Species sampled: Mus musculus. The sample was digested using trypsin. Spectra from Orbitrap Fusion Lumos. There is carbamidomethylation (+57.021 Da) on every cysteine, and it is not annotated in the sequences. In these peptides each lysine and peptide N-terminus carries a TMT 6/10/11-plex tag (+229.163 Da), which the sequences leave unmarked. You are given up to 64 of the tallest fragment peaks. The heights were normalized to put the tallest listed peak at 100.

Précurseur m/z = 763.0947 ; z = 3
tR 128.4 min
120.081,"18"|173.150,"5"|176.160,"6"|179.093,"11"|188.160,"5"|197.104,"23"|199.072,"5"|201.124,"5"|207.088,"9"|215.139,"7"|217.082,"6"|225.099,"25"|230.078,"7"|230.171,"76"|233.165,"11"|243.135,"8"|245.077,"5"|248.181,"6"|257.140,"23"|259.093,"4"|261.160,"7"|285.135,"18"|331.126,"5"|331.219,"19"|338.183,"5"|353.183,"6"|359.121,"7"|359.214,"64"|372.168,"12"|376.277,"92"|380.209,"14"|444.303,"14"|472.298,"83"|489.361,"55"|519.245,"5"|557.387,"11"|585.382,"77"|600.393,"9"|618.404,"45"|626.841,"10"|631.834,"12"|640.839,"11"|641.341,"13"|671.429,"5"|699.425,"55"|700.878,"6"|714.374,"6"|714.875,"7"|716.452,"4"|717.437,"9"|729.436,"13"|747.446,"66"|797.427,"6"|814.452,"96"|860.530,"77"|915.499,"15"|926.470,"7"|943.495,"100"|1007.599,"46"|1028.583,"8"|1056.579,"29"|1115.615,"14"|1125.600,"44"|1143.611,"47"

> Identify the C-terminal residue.
Residue: lysine (K).

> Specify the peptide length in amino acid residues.
Length: 15 residues.

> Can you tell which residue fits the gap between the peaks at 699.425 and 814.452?
The interval measures 115.027 and matches asparagine (N) with deamidation, residue mass 115.027.

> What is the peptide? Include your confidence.
ELINN[+0.9840]ELSHFLEEIK - 98%

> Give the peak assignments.
376.277 y1; 489.361 y2; 618.404 y3; 747.446 y4; 860.530 y5; 1007.599 y6; 359.214 b1; 472.298 b2; 585.382 b3; 699.425 b4; 814.452 b5; 943.495 b6; 1056.579 b7; 1143.611 b8; 640.839 b9^2; 714.374 b10^2; 600.393 y3-H2O; 729.436 y4-H2O; 797.427 b5-NH3; 926.470 b6-NH3; 1125.600 b8-H2O; 631.834 b9-H2O^2; 331.219 a1; 444.303 a2; 557.387 a3; 671.429 a4; 915.499 a6; 1028.583 a7; 1115.615 a8; 197.104 int SH-CO; 201.124 int LS; 207.088 int SH-H2O; 215.139 int EL-CO; 217.082 int N[+0.9840]E-CO; 225.099 int SH; 230.078 int NN[+0.9840]; 233.165 int FL-CO; 243.135 int EL; 245.077 int N[+0.9840]E; 257.140 int HF-CO; 259.093 int EE; 261.160 int FL; 285.135 int HF; 338.183 int LSH; 359.121 int NN[+0.9840]E; 372.168 int SHF; 519.245 int FLEE; 120.081 imm F; 230.171 cleaved tag; 641.341 b9^2+i; 714.875 b10^2+i